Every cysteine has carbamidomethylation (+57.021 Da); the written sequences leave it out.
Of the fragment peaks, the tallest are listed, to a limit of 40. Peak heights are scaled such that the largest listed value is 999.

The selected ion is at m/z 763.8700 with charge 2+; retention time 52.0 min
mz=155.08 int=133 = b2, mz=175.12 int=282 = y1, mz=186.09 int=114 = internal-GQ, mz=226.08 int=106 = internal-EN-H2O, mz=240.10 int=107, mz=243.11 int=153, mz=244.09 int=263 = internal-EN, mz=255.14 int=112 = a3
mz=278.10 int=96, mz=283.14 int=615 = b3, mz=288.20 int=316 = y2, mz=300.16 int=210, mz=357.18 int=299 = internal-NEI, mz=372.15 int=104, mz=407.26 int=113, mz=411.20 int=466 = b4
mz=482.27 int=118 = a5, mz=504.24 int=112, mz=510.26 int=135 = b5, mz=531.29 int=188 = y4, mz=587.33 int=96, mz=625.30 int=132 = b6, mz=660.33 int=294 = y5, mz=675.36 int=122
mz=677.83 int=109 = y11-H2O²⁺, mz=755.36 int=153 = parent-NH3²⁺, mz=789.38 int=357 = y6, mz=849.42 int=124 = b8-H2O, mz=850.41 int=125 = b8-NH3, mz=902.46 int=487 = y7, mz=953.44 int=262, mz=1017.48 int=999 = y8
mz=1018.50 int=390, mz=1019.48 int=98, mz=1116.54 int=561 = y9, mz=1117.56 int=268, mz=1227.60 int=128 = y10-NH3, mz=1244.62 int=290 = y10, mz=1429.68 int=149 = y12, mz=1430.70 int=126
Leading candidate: PGQQVDLEENEIR
Certainty: firm, 99%
Calculated mass: 1525.7372 Da
Mass error: -7.7 ppm
Matched intensity: 76%
Bond coverage: 11 of 12
From protein: Serine/threonine-protein phosphatase PP1-2 (GLC7, P32598)
Residues: 23-35
Stretches of unproven order: N10-E11

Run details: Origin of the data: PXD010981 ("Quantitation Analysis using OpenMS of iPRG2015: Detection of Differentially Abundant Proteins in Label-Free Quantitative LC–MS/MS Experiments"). The biological material was derived from Saccharomyces cerevisiae. Yeast tryptic digest (200 ng) spiked with six protein digests; reduced, iodoacetamide-alkylated, trypsin digested; 110 min C18 nanoLC gradient on Easy-nLC 1000; Q Exactive DDA top-10 HCD, profile mode. Recorded for this sample: strain: S288c (ATCC 204508); material: tryptic digest of whole cells with spiked-in protein digests; spike-in mixture: sample 1. Digestion: trypsin. Precursors were fragmented using HCD; instrument: Q Exactive.